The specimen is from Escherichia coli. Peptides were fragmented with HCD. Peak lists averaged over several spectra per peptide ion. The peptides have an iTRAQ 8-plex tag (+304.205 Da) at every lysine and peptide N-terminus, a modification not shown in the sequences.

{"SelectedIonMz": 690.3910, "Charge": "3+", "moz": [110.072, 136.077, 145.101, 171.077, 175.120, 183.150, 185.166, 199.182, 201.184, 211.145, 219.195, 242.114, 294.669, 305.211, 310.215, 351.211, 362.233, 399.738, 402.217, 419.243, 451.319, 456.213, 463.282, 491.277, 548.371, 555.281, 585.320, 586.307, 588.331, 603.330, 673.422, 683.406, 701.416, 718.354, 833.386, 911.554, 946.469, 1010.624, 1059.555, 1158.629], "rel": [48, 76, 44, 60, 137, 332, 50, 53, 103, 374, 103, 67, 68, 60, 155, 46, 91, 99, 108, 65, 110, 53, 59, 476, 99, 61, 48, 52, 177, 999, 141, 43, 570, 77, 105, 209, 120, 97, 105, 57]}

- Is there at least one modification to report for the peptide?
  No reportable modification.

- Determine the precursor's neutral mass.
  M = (m/z − 1.00728) × 3 = 2068.151 Da.

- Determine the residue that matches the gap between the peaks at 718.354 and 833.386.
  gap=115.032; residue=aspartate (D); residue mass=115.027

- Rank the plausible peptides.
  GEPIPLVLLDDPSPFR
Confidence in the match: 0.99

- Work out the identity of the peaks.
  603.330,y5
701.416,b4
491.277,b2
211.145,int. PI
183.150,int. PI-28
911.554,b6
588.331,b3
310.215,int. PLV
673.422,a4
175.120,y1
946.469,y8
402.217,y3-17
1059.555,y9
833.386,y7
1010.624,b7
362.233,b1
718.354,y6
419.243,y3
305.211,whole tag
463.282,a2
1158.629,y10
586.307,y5-17
585.320,y5-18
683.406,b4-18

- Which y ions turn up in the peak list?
  y1, y3, y5, y6, y7, y8, y9 and y10.